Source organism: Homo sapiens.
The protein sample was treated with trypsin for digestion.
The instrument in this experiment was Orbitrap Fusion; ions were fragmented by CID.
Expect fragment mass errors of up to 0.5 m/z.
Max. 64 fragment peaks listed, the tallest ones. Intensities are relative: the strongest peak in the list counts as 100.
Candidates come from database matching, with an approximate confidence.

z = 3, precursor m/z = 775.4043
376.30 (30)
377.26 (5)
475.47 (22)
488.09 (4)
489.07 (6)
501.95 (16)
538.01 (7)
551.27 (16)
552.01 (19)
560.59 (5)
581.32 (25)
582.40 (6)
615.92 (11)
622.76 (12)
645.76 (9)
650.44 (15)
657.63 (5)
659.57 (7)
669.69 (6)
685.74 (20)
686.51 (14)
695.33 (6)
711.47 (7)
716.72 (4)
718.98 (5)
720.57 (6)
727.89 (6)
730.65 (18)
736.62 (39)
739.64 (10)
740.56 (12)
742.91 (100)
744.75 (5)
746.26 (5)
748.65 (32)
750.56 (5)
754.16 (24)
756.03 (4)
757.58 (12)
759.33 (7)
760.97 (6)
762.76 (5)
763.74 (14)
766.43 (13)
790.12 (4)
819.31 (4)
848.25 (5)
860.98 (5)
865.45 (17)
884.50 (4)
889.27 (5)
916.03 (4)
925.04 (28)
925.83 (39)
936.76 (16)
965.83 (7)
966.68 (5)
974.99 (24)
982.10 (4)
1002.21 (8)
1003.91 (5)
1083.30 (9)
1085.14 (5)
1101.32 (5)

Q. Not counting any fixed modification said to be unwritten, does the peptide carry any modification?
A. Affirmative: a TMT 6/10/11-plex tag on the N-terminus, oxidation on M1, oxidation on M15 and a TMT 6/10/11-plex tag on K17.

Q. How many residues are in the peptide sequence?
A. The peptide has 17 residues.

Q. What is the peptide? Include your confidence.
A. [TMT6plex]-M[Oxidation]GFPPNIVESAAENM[Oxidation]VK[TMT6plex]
Confidence: high
Also possible: none

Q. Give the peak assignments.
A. y1 at 376.30 | y2 at 475.47 | y4 at 736.62 | y5 at 865.45 | y6 at 936.76 | b3 at 581.32 | b8++ at 551.27 | b9++ at 615.92 | b10++ at 659.57 | b12++ at 730.65 | b15++ at 925.83 | b5-H2O at 757.58 | b10-H2O++ or a4 at 650.44 | b16++ or y16++ at 974.99 | b3 isotope at 582.40

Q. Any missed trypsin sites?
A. No, none.